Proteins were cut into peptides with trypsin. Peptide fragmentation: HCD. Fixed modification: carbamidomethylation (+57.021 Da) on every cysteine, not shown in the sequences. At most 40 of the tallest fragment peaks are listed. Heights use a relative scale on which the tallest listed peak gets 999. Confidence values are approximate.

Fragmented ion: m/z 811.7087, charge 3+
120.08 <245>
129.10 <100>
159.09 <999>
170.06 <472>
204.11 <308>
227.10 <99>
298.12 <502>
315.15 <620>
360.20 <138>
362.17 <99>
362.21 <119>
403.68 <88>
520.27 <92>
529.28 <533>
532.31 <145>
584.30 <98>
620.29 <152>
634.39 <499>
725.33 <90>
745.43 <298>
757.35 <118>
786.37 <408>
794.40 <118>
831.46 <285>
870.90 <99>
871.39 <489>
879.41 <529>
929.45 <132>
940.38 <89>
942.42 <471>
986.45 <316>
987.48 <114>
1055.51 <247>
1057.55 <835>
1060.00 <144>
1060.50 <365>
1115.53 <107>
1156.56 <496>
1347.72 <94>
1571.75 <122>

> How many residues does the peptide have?
A total of 21 residues.

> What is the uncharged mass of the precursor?
Neutral mass = 3 × (m/z − 1.00728) = 2432.104 Da.

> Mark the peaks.
immonium F at 120.08 | immonium W at 159.09 | b2-17 at 298.12 | b2 at 315.15 | y4 at 360.20 | y6 at 620.29 | y7 at 757.35 | y15(2+) at 786.37 | y16-17(2+) at 870.90 | y8 at 871.39 | y16(2+) at 879.41 | y9 at 942.42 | y18(2+) at 986.45 | y10 at 1055.51 | y19(2+) at 1060.00 | y20-17(2+) at 1115.53 | y11 at 1156.56 | y15 at 1571.75

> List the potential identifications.
WQFDVWSNDVTLANHMEAGGR
Confidence in the match: 0.99
Next best: n/a

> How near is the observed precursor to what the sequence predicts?
Error +3.1 ppm vs. calculated m/z 811.7062.

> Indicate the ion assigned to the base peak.
The ion immonium W gives the peak at m/z 159.09; it corresponds to the immonium ion of tryptophan.

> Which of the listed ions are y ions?
y4, y6, y7, y8, y9, y10, y11, y15, y16, y18 and y19.